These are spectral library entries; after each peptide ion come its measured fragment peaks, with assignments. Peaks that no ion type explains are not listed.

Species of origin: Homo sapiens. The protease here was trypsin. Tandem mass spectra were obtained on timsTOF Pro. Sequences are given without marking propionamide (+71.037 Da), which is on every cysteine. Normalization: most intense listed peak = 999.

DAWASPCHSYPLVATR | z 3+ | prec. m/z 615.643
mz 328.711 abund 299 y6++
mz 347.203 abund 260 y3
mz 444.186 abund 221 b4
mz 446.272 abund 274 y4
mz 656.410 abund 999 y6
mz 657.840 abund 550 y11++
mz 701.347 abund 212 y12++
mz 701.851 abund 285 y12++ isotope
mz 728.357 abund 297 y13-NH3++
mz 802.332 abund 244 b7
mz 829.910 abund 212 y14++
mz 906.498 abund 221 y8
mz 1043.555 abund 278 y9
Certainty: 90%

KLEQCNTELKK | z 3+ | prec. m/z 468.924
mz 242.183 abund 384 b2
mz 371.231 abund 464 b3
mz 388.290 abund 340 y3
mz 436.205 abund 263 b7-NH3++
mz 463.243 abund 346 precursor-NH3+++
mz 508.762 abund 210 y8-H2O++
mz 517.342 abund 999 y4
mz 573.788 abund 195 y9-NH3++
mz 618.382 abund 239 y5
mz 621.306 abund 381 b10-NH3++
mz 638.831 abund 523 y10++
mz 673.330 abund 245 b5
mz 715.395 abund 204 y6-NH3
mz 787.377 abund 269 b6
mz 906.463 abund 446 y7
mz 1112.538 abund 192 b9-H2O
Certainty: 99%